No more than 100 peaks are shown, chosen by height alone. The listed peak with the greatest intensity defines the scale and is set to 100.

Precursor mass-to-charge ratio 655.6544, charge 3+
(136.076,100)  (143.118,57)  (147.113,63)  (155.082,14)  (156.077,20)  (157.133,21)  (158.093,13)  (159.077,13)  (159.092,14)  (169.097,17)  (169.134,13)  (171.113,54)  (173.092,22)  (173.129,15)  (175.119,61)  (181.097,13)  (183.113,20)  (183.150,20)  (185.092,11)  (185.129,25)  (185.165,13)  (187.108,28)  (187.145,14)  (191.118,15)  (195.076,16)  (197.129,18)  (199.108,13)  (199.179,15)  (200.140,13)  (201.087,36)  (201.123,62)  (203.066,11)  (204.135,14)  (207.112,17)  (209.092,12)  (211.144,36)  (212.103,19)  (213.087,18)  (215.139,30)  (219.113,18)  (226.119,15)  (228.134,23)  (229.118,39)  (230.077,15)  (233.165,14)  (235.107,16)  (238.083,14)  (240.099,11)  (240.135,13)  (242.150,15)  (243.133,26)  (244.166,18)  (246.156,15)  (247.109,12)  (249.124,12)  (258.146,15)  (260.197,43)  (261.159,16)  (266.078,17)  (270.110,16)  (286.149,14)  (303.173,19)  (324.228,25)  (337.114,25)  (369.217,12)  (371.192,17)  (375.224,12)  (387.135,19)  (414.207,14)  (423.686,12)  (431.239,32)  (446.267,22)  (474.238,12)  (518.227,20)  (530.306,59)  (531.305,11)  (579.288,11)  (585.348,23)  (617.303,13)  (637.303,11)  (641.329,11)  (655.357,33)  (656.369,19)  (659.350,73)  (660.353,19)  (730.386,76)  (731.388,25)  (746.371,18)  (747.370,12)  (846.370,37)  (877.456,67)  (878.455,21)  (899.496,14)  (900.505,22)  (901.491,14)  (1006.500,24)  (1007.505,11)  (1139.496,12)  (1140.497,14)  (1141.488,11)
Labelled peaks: y1 = 175.119; y3 = 431.239; y4 = 530.306; y5 = 659.350; y6 = 730.386; y7 = 877.456; y8 = 1006.500; b2 = 243.133; b3 = 371.192; b4 = 518.227; b5 = 617.303; b7 = 846.370; y1-NH3 = 158.093; y2-NH3 = 286.149; y3-NH3 = 414.207; a2 = 215.139; y4 isotope = 531.305; y5 isotope = 660.353; y6 isotope = 731.388; y7 isotope = 878.455; y8 isotope = 1007.505
Sequence: IEQM[Oxidation]VNDLEFAEVQQR
ID confidence: 99%
Modified residues: oxidation on M4
Formula: C83H133N23O30S
Monoisotopic mass: 1963.9309 Da
Precursor error: +5.3 ppm
Share of listed intensity explained: 29%
Bonds covered: 12 of 15
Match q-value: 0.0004
Stretches of unproven order: I1-E2, N6-D7

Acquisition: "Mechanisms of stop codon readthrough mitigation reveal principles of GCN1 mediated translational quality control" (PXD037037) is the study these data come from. Organisms in this study: Caenorhabditis elegans and Homo sapiens. Cleaved with trypsin. Fragmentation was carried out by HCD, with Q Exactive HF as the instrument.